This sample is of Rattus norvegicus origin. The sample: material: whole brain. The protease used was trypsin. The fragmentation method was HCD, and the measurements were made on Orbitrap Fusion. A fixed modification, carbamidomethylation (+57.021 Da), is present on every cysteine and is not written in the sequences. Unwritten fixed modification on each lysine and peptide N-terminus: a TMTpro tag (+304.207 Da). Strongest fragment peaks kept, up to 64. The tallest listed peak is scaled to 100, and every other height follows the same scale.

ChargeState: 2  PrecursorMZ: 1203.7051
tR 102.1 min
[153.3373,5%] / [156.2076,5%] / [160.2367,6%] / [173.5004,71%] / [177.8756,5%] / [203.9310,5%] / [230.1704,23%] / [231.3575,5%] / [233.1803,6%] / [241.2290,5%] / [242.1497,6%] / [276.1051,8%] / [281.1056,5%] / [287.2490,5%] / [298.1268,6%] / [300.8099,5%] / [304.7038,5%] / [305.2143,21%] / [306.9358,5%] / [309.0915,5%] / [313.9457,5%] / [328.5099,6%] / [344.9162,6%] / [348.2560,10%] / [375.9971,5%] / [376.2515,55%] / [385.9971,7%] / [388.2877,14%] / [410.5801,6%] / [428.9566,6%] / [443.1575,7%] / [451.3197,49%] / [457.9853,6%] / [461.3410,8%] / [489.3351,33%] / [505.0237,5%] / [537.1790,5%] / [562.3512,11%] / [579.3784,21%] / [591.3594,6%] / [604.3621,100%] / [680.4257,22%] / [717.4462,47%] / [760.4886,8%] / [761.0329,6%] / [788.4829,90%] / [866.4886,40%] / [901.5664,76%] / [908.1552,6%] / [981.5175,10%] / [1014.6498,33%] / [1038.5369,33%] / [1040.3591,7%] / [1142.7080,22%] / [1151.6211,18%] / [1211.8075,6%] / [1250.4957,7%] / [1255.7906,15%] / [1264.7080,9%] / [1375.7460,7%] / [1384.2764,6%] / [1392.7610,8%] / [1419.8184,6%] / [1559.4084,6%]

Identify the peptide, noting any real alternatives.
AIDLALLQLLGDGETQK
Match confidence: 99%

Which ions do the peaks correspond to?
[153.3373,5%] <?> / [156.2076,5%] <?> / [160.2367,6%] <?> / [173.5004,71%] <?> / [177.8756,5%] <?> / [203.9310,5%] <?> / [230.1704,23%] <?> / [231.3575,5%] <?> / [233.1803,6%] <?> / [241.2290,5%] <?> / [242.1497,6%] <int(LQ)> / [276.1051,8%] <?> / [281.1056,5%] <?> / [287.2490,5%] <?> / [298.1268,6%] <?> / [300.8099,5%] <?> / [304.7038,5%] <?> / [305.2143,21%] <whole tag> / [306.9358,5%] <?> / [309.0915,5%] <?> / [313.9457,5%] <?> / [328.5099,6%] <?> / [344.9162,6%] <?> / [348.2560,10%] <a1> / [375.9971,5%] <?> / [376.2515,55%] <b1> / [385.9971,7%] <?> / [388.2877,14%] <?> / [410.5801,6%] <?> / [428.9566,6%] <?> / [443.1575,7%] <?> / [451.3197,49%] <y1> / [457.9853,6%] <?> / [461.3410,8%] <a2> / [489.3351,33%] <b2> / [505.0237,5%] <?> / [537.1790,5%] <?> / [562.3512,11%] <y2-NH3> / [579.3784,21%] <y2> / [591.3594,6%] <?> / [604.3621,100%] <b3> / [680.4257,22%] <y3> / [717.4462,47%] <b4> / [760.4886,8%] <a5> / [761.0329,6%] <?> / [788.4829,90%] <b5> / [866.4886,40%] <y5> / [901.5664,76%] <b6> / [908.1552,6%] <?> / [981.5175,10%] <y6> / [1014.6498,33%] <b7> / [1038.5369,33%] <y7> / [1040.3591,7%] <?> / [1142.7080,22%] <b8> / [1151.6211,18%] <y8> / [1211.8075,6%] <?> / [1250.4957,7%] <?> / [1255.7906,15%] <b9> / [1264.7080,9%] <y9> / [1375.7460,7%] <y10-NH3> / [1384.2764,6%] <?> / [1392.7610,8%] <y10> / [1419.8184,6%] <?> / [1559.4084,6%] <?>